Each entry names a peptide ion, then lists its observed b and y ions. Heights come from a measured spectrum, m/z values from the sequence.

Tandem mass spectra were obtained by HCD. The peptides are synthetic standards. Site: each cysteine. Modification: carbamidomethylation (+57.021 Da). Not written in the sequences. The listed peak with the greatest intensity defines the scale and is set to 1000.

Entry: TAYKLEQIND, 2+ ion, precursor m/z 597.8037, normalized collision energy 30
  134.045:130 y1
  173.092:690 b2
  248.088:1000 y2
  336.155:90 b3
  361.172:120 y3
  417.721:190 b7++
  464.250:80 b4
  474.263:30 b8++
  489.230:70 y4
  577.334:180 b5
  618.273:10 y5
  706.377:260 b6
  731.357:10 y6
  834.436:780 b7
  859.452:110 y7
  947.520:400 b8
  1022.515:290 y8
  1061.563:20 b9
  1093.552:30 y9

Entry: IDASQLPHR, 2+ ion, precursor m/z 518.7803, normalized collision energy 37
  175.119:540 y1
  229.118:610 b2
  300.155:130 b3
  312.178:80 y2
  325.690:10 y5++
  387.187:40 b4
  404.725:30 y7++
  409.231:1000 y3
  462.238:40 y8++
  515.246:60 b5
  522.315:350 y4
  628.330:20 b6
  650.373:280 y5
  737.405:460 y6
  808.442:740 y7
  923.469:840 y8

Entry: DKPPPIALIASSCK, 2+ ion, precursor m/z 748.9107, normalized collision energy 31
  147.113:20 y1
  244.129:30 b2
  307.143:20 y2
  341.182:20 b3
  394.175:20 y3
  481.208:30 y4
  530.297:80 y10++
  552.245:50 y5
  578.823:600 y11++
  627.350:1000 y12++
  665.329:40 y6
  691.397:20 y13++
  778.413:30 y7
  849.450:60 y8
  962.534:20 y9
  1059.587:210 y10
  1156.639:230 y11
  1253.692:130 y12

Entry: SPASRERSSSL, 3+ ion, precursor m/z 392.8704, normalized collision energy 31
  132.102:70 y1
  185.092:30 b2
  219.134:40 y2
  417.725:20 y7++
  436.223:30 b8++
  461.241:130 y8++
  479.739:120 b9++
  496.760:1000 y9++
  523.255:20 b10++
  545.286:490 y10++
  549.299:20 y5
  678.342:20 y6

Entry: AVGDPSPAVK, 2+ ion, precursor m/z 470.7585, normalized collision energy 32
  147.113:30 y1
  171.113:420 b2
  228.134:60 b3
  246.181:40 y2
  299.682:70 y6++
  317.218:10 y3
  343.161:50 b4
  414.271:390 y4
  501.303:50 y5
  598.356:1000 y6
  624.299:70 b7
  713.383:40 y7
  770.404:470 y8

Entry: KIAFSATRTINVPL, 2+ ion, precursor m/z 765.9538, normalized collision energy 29
  229.155:1000 y2
  242.186:70 b2
  313.223:50 b3
  328.223:50 y3
  460.292:30 b4
  488.782:10 b9++
  545.324:30 b10++
  547.324:10 b5
  602.346:460 b11++
  618.361:10 b6
  651.880:650 b12++
  700.406:80 b13++
  812.499:10 y7
  875.510:20 b8
  913.547:40 y8
  976.557:10 b9
  984.584:60 y9
  1071.616:150 y10
  1089.641:40 b10
  1203.684:110 b11
  1218.684:130 y11
  1289.721:370 y12
  1302.753:450 b12
  1402.805:80 y13

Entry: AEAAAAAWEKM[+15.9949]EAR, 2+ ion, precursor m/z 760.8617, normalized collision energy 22
  175.119:140 y1
  246.156:460 y2
  272.124:140 b3
  343.161:150 b4
  375.199:130 y3
  414.198:160 b5
  485.235:400 b6
  554.266:200 y9++
  556.273:390 b7
  625.303:120 y11++
  650.329:190 y5
  660.822:1000 y12++
  742.352:170 b8
  779.372:160 y6
  965.451:580 y7
  1036.488:630 y8
  1107.525:420 y9
  1275.567:210 b12

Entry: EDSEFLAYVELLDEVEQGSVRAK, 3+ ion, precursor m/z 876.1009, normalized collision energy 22
  245.077:80 b2
  332.109:30 b3
  461.151:80 b4
  608.220:80 b5
  665.852:20 y12++
  721.304:70 b6
  722.394:10 y13++
  786.915:100 y14++
  792.341:50 b7
  836.449:210 y15++
  917.981:600 y16++
  953.499:1000 y17++
  955.404:20 b8
  1010.042:660 y18++
  1083.576:440 y19++
  1148.097:70 y20++
  1191.613:170 y21++
  1249.126:20 y22++